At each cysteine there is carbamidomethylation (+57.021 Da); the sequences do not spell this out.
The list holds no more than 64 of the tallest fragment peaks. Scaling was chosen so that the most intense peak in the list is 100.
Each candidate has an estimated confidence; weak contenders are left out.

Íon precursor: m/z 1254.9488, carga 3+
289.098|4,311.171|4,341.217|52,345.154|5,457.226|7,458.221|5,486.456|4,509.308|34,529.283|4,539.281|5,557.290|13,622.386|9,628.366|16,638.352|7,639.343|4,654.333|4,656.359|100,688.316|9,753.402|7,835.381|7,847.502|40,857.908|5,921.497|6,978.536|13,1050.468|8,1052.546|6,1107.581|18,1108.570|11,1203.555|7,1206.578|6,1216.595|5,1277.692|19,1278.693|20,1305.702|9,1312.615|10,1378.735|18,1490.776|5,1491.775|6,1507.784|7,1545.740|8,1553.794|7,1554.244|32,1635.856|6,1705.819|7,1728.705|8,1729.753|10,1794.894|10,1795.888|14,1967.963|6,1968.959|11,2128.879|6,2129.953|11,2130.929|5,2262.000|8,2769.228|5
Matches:
1. KAEEVVPPAMYQFSQYVCQQ[+0.9840]TGLEMPQLPAPPK	65%
2. KAEEVVPPAMYQFSQYVCQQTGLEMPQLPAPPK as its M+1 isotope	25%
3. KAEEVVPPAMYQFSQYVCQ[+0.9840]QTGLEMPQLPAPPK	5%
From protein: MICOS complex subunit MIC13 (Micos13, G3HCJ0)
Organism: Cricetulus griseus
Matched peaks for the first candidate:
m/z 289.10: int CQ
m/z 311.17: b3-H2O
m/z 341.22: y3
m/z 457.23: int EEVV
m/z 458.22: b4
m/z 509.31: y5
m/z 539.28: b5-H2O
m/z 557.29: b5
m/z 622.39: y6
m/z 628.37: a6
m/z 638.35: b6-H2O
m/z 639.34: y12++
m/z 656.36: b6
m/z 753.40: b7
m/z 847.50: y8
m/z 921.50: b9
m/z 978.54: y9
m/z 1052.55: b10
m/z 1107.58: y10
m/z 1277.69: y12
m/z 1278.69: y12 isotope
m/z 1378.74: y13
m/z 1490.78: y14-NH3
m/z 1491.78: y14-NH3 isotope
m/z 1507.78: y14
m/z 1545.74: y27-NH3++
m/z 1554.24: y27++
m/z 1635.86: y15
m/z 1705.82: b15
m/z 1795.89: y16
m/z 1967.96: b17
m/z 1968.96: b17 isotope

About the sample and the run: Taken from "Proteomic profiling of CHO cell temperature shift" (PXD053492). The sample was taken from Cricetulus griseus. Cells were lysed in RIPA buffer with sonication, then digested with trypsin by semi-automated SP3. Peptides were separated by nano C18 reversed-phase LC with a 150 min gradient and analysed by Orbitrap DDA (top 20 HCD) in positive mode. Conditions of this sample: strain: CHO-K1 (monoclonal antibody producing); material: cells; medium: SFM-II; treatment: temperature shift to 31 °C. Cleavage enzyme: trypsin. MS/MS on Orbitrap Eclipse, fragmentation by HCD.